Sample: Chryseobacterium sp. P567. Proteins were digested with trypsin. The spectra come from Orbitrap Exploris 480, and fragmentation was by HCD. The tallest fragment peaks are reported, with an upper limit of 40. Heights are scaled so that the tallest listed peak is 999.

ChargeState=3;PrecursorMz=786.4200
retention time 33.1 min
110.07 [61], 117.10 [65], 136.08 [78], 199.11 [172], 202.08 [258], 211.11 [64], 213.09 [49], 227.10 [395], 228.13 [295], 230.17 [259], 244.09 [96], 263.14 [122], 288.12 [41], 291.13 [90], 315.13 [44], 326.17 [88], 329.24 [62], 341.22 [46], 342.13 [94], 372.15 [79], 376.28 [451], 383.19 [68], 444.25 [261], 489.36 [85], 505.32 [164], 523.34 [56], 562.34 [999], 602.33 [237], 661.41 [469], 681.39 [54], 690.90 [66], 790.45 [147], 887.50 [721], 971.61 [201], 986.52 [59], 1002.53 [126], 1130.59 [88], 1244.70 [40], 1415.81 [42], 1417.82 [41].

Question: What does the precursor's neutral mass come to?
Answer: It comes to 2356.238 Da, via (m/z − 1.00728) × 3.

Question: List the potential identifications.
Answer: VQLGTSITEGLGAGADPEVGEK[TMT6plex]
Confidence: very strong, 99%
Next best: none close

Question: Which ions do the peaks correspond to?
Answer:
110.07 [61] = ?, 117.10 [65] = ?, 136.08 [78] = ?, 199.11 [172] = internal PE-CO, 202.08 [258] = ?, 211.11 [64] = b2-NH3, 213.09 [49] = internal DP, 227.10 [395] = internal PE, 228.13 [295] = b2, 230.17 [259] = cleaved tag, 244.09 [96] = internal GAD, 263.14 [122] = ?, 288.12 [41] = internal TEG, 291.13 [90] = ?, 315.13 [44] = internal AGAD, 326.17 [88] = internal PEV, 329.24 [62] = ?, 341.22 [46] = b3, 342.13 [94] = internal DPE, 372.15 [79] = ?, 376.28 [451] = y1, 383.19 [68] = internal PEVG, 444.25 [261] = y6²⁺, 489.36 [85] = ?, 505.32 [164] = y2, 523.34 [56] = ?, 562.34 [999] = y3, 602.33 [237] = ?, 661.41 [469] = y4, 681.39 [54] = b7-H2O, 690.90 [66] = ?, 790.45 [147] = y5, 887.50 [721] = y6, 971.61 [201] = ?, 986.52 [59] = b10, 1002.53 [126] = y7, 1130.59 [88] = y9, 1244.70 [40] = ?, 1415.81 [42] = ?, 1417.82 [41] = ?.

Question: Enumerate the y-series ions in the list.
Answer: y1, y2, y3, y4, y5, y6, y7 and y9.

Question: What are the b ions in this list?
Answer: b2, b3 and b10.

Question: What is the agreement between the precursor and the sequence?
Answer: Referenced to the computed m/z of 786.4181, the error is +2.4 ppm.

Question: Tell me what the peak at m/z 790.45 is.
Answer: The ion observed at m/z 790.45 is y5. It represents the last 5 residues (EVGEK), charge 1+.